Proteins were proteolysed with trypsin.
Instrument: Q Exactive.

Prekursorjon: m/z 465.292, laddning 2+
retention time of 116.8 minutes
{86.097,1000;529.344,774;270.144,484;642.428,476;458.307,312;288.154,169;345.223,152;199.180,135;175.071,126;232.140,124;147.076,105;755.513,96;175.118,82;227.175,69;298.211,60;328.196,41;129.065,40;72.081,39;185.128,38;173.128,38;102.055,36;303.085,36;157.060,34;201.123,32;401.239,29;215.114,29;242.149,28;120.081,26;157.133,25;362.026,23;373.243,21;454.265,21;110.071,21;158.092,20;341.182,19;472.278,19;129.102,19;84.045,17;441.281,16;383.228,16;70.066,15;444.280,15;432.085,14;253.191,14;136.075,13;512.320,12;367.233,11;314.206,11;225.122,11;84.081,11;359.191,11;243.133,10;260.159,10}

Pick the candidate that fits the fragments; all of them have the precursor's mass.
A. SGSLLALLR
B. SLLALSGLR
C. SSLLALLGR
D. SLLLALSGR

Candidate C.

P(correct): 0.99
Matched peaks: 86.097 -> imm L/I | 529.344 -> y5 | 270.144 -> b3-H2O | 642.428 -> y6 | 458.307 -> y4 | 288.154 -> b3 | 345.223 -> y3 | 199.180 -> LL-CO internal | 175.071 -> b2 | 232.140 -> y2 | 147.076 -> a2 | 755.513 -> y7 | 175.118 -> y1 | 227.175 -> LL internal | 298.211 -> LLA internal | 328.196 -> y3-NH3 | 185.128 -> LA internal | 173.128 -> SL-CO internal | 157.060 -> b2-H2O | 201.123 -> SL internal | 401.239 -> b4 | 215.114 -> y2-NH3 | 157.133 -> LA-CO internal | 373.243 -> a4 | 454.265 -> b5-H2O | 158.092 -> y1-NH3 | 472.278 -> b5 | 441.281 -> y4-NH3 | 383.228 -> b4-H2O | 444.280 -> a5 | 512.320 -> y5-NH3 | 314.206 -> SLL internal | 260.159 -> a3